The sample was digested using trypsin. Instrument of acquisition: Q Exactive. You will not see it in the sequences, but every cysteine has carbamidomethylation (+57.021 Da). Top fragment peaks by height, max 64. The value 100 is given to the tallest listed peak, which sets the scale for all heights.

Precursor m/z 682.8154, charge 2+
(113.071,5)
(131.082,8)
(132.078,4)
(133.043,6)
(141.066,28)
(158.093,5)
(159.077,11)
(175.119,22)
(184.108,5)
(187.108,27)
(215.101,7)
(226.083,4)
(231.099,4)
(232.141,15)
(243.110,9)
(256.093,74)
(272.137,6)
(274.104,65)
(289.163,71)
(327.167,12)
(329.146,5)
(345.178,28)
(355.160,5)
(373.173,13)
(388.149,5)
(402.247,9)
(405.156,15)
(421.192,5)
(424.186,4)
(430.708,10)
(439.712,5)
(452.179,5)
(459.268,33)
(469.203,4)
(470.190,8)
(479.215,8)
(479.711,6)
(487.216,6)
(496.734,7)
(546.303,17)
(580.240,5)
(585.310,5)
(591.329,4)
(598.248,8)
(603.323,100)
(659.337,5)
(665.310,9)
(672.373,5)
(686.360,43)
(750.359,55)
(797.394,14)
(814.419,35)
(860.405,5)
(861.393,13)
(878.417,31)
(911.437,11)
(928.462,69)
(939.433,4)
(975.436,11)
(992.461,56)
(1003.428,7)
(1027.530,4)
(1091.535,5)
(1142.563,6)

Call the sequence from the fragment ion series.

With a charge of 2+, the precursor at m/z 682.8154 amounts to 1363.616 Da as a neutral molecule.

y ions, from the C-terminus, starting at water plus a proton (19.018):
y1 175.119: +156.101 = R
y2 232.141: +57.022 = G
y3 289.163: +57.022 = G
y4 402.247: +113.084 = L/I
y5 459.268: +57.021 = G
y6 546.303: +87.035 = S
y7 603.323: +57.020 = G
y8 750.359: +147.036 = M(+15.99)
y9 878.417: +128.058 = Q
y10 992.461: +114.044 = N
y11 1091.535: +99.074 = V
Going from the last y ion to the whole peptide (MH+): 273.09 = an unresolved gap

In the b series, reading runs from the N-terminus and begins at a proton (1.007):
b2 159.077: +158.070 = a gap that fits A + S, or G + T (order open)
b3 274.104: +115.027 = D
b4 373.173: +99.069 = V
b5 487.216: +114.043 = N

These steps get as far as {158.070}DVNQM[Oxidation]GSGLGGR, leaving the gaps open. L is written for L/I.

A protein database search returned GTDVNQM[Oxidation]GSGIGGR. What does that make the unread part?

158.070 = GT (calculated 158.069)
Calculated mass 1363.615 Da; observed 1363.616 Da.

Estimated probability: 99%
Peak annotations:
175.12 y1
232.14 y2
289.16 y3
402.25 y4
459.27 y5
546.30 y6
603.32 y7
750.36 y8
878.42 y9
439.71 y9++
992.46 y10
496.73 y10++
1091.54 y11
159.08 b2
274.10 b3
373.17 b4
487.22 b5
158.09 y1-NH3
272.14 y3-NH3
585.31 y7-H2O
686.36 y8-CH4SO
814.42 y9-CH4SO
860.41 y9-H2O
861.39 y9-NH3
430.71 y9-H2O++
928.46 y10-CH4SO
975.44 y10-NH3
1027.53 y11-CH4SO
1142.56 y12-CH4SO
141.07 b2-H2O
256.09 b3-H2O
355.16 b4-H2O
469.20 b5-H2O
470.19 b5-NH3
598.25 b6-NH3
131.08 a2
345.18 a4
243.11 NQ internal
329.15 DVN internal